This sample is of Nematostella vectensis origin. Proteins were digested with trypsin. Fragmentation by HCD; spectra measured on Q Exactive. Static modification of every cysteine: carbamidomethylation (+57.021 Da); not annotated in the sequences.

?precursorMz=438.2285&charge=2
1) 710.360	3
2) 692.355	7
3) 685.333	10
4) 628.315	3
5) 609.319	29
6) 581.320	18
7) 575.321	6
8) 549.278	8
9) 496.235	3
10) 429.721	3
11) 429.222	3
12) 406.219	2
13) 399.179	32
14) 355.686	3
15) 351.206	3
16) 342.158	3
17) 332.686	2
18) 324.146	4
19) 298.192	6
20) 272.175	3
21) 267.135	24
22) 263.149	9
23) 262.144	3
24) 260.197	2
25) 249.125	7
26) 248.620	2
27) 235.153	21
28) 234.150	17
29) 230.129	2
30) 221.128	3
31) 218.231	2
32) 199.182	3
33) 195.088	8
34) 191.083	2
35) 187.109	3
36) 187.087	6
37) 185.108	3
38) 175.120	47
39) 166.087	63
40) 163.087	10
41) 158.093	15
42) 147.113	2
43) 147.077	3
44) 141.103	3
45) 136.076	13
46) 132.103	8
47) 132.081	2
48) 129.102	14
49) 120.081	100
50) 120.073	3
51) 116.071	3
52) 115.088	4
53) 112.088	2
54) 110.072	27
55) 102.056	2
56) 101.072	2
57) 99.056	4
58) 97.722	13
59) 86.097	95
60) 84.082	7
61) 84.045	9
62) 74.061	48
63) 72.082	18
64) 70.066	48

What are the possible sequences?
HGFGPLTF
Posterior probability: 98%

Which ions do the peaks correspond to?
imm P = 70.066, imm T = 74.061, imm L/I = 86.097, imm H = 110.072, imm F = 120.081, y1 = 166.087, b2 = 195.088, b5²⁺ = 248.620, y2-H2O = 249.125, y2 = 267.135, b3-H2O = 324.146, b3 = 342.158, b7²⁺ = 355.686, b4 = 399.179, precursor-H2O²⁺ = 429.222, precursor-H2O²⁺+i = 429.721, b5 = 496.235, a6 = 581.320, b6 = 609.319, b7-H2O = 692.355, b7 = 710.360

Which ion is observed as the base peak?
m/z 120.081 corresponds to imm F, i.e. the immonium ion of phenylalanine.

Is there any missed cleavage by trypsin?
Zero.